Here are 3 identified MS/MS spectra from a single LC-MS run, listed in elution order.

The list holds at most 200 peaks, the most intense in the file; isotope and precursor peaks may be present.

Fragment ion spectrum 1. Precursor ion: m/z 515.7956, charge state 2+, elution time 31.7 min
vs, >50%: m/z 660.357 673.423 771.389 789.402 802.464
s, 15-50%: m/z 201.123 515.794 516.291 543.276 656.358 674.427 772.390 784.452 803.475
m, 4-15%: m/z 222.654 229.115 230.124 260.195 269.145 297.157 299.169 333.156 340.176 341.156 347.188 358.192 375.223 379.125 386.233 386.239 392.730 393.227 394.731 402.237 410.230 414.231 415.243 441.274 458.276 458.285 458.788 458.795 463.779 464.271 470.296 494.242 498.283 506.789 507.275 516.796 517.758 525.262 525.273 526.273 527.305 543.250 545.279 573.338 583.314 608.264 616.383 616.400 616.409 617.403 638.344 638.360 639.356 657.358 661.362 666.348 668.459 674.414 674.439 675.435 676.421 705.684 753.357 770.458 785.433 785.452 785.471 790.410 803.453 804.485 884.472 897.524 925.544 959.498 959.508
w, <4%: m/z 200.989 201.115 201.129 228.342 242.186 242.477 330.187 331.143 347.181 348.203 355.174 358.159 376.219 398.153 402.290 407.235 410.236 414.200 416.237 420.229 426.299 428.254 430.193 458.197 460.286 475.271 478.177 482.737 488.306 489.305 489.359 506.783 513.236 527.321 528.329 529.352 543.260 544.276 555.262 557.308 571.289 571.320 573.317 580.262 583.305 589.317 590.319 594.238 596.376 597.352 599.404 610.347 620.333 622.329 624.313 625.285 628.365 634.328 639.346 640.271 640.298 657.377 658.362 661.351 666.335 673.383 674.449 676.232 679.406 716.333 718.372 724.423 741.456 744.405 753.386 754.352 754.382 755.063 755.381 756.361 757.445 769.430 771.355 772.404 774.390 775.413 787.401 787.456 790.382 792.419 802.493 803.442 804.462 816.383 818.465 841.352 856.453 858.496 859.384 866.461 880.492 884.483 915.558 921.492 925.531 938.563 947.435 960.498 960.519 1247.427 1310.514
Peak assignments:
260.195 y2 +LK
375.223 y3 +D
488.306 y4 +I
616.400 y5 +K
673.423 y6 +G
802.464 y7 +E
915.558 y8 +L
458.276 y8 2+
229.115 b2 +DL
358.159 b3 +E
543.276 b5 +GK
656.358 b6 +I
771.389 b7 +D
884.472 b8 +L
242.186 y2-H2O
358.192 y3-NH3
470.296 y4-H2O
784.452 y7-H2O
785.433 y7-NH3
392.730 y7-H2O 2+
393.227 y7-NH3 2+
897.524 y8-H2O
525.262 b5-H2O
638.344 b6-H2O
753.386 b7-H2O
866.461 b8-H2O
201.123 a2
628.365 a6
506.789 precursor-H2O 2+
507.275 precursor-NH3 2+
515.794 precursor 2+
414.231 int GKID
516.291 precursor 2+ isotope
516.796 precursor 2+ 2nd isotope
544.276 b5 isotope
617.403 y5 isotope
639.346 b6-H2O isotope
657.358 b6 isotope
658.362 b6 2nd isotope
674.427 y6 isotope
675.435 y6 2nd isotope
772.390 b7 isotope
785.452 y7-H2O isotope
Proposed peptides:
1. DLEGKIDLK	0.99
Bond coverage: 8 of 8
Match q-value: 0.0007
Measured neutral mass: 1029.577 Da
Order not fixed by the main ion series: none

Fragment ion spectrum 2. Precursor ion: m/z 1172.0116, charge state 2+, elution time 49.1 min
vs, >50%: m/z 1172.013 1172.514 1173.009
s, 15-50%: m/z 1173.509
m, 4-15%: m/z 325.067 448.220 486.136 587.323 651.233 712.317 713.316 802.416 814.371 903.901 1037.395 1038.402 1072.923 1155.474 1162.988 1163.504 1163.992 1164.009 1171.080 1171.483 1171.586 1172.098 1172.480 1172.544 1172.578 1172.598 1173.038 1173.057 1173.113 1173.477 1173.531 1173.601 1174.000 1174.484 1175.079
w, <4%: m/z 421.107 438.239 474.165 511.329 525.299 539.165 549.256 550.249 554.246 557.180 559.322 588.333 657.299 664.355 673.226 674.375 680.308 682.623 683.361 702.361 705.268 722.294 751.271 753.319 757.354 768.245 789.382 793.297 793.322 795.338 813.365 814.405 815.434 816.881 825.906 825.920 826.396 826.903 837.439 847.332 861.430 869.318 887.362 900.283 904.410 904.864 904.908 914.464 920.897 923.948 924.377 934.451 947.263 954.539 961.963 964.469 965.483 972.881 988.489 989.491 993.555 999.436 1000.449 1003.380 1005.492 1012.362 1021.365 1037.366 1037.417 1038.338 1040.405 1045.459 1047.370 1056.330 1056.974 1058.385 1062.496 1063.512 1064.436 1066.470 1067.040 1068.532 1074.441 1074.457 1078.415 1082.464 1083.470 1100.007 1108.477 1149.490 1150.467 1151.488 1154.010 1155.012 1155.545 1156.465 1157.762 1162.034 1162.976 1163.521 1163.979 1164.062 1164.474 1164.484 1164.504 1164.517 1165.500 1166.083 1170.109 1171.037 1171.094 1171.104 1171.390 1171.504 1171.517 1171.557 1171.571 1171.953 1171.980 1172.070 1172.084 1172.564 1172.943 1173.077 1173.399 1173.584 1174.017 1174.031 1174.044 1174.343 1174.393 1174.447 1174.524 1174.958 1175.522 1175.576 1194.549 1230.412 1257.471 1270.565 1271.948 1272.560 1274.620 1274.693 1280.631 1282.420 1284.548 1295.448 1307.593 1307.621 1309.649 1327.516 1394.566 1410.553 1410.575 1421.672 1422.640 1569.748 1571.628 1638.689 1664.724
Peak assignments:
448.220 y4
793.322 y7 +NC(cam)A
1037.395 y9 +DE
1150.467 y10 +I
1410.575 y12 +EM
972.881 y17 2+
1072.923 y19 2+ +LS
587.323 b6
802.416 b8 +NT
1062.496 b10 +ME
1421.672 b13 +MID
1664.724 b15 +EN
1064.436 y19-NH3 2+
683.361 b7-H2O
1045.459 b10-NH3
1162.988 precursor-H2O 2+
1163.504 precursor-NH3 2+
1172.013 precursor 2+
1038.402 y9 isotope
Proposed peptides:
1. VVLSGMNTMEMIDENC(cam)ASADR	0.90
Bond coverage: 12 of 20
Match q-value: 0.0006
Measured neutral mass: 2342.009 Da
Order not fixed by the main ion series: L3-S4, G5-M6, N7-T8, C16-A17, S18-R21

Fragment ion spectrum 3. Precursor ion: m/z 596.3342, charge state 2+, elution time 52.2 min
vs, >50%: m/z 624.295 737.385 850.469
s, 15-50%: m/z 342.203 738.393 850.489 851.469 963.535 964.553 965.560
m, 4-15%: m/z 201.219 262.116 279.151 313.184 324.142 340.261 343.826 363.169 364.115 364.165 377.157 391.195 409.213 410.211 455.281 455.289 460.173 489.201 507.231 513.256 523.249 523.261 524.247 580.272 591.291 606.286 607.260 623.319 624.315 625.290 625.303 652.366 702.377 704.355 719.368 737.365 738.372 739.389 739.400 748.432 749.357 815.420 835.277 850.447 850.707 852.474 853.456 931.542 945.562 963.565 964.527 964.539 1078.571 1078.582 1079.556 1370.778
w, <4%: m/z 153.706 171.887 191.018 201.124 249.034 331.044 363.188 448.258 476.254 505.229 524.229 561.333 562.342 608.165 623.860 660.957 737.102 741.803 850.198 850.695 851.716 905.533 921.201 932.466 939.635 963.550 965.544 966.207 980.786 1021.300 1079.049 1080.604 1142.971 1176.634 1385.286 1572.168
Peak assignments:
409.213 y3 +FDK
523.249 y4 +N
624.295 y5 +T
737.385 y6 +I
850.469 y7 +L
963.550 y8 +I
1078.582 y9 +D
342.203 b3 +LDI
455.289 b4 +L
391.195 y3-H2O
606.286 y5-H2O
719.368 y6-H2O
201.124 a2
340.261 int ILI
363.169 int TNF
476.254 int ITNF
625.303 y5 isotope
738.393 y6 isotope
739.389 y6 2nd isotope
739.400 y6 2nd isotope
Proposed peptides:
1. LDILITNFDK	0.99
Bond coverage: 7 of 9
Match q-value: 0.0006
Measured neutral mass: 1190.654 Da
Order not fixed by the main ion series: F8-K10

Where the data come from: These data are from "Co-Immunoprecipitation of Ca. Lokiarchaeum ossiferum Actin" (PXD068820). Taxon: Candidatus Lokiarchaeum ossiferum. Recorded for this sample: material: formaldehyde-crosslinked cell lysate; treatment: anti-Lokiactin antibody pull-down; extract: immunoprecipitation, on-bead digest. The sample was digested using trypsin. Instrument used: timsTOF HT.